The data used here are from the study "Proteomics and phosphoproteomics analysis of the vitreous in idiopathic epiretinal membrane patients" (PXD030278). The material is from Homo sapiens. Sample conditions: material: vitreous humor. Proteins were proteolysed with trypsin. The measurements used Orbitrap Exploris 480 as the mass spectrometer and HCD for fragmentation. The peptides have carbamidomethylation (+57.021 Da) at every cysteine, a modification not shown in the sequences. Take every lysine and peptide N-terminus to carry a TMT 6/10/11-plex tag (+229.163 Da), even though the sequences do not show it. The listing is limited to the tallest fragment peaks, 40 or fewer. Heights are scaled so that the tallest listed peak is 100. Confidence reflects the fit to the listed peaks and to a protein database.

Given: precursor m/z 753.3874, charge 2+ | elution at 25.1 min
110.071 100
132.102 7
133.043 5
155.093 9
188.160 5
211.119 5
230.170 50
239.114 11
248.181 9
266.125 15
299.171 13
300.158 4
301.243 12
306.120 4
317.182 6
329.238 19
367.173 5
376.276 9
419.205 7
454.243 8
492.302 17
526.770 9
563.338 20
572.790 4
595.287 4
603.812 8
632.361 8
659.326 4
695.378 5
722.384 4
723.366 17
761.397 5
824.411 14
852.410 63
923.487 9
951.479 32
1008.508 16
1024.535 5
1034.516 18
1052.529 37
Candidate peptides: {"VYACEVTHQGL": 0.99}
Mods: only the fixed ones
Chemical formula: C63[13C]4H105N16[15N]O20S
Theoretical neutral mass: 1504.7547 Da
Cleavages seen: 10 of 10
Neutral mass: 1504.760 Da
Termini: one end was not made by the enzyme
Assigned peaks: y1 +L = 132.102 | y3 +QG = 317.182 | y4 +H = 454.243 | b1 +V = 329.238 | b2 +Y = 492.302 | b3 +A = 563.338 | b4 +C = 723.366 | b5 +E = 852.410 | b6 +V = 951.479 | b7 +T = 1052.529 | b9 2+ +HQ = 659.326 | y3-H2O = 299.171 | y3-NH3 = 300.158 | b7-H2O = 1034.516 | a1 = 301.243 | a4 = 695.378 | a5 = 824.411 | a6 = 923.487 | a7 = 1024.535 | TH-CO internal = 211.119 | TH internal = 239.114 | HQ internal = 266.125 | THQ internal = 367.173 | H immonium = 110.071 | C(cam) immonium = 133.043 | whole tag = 230.170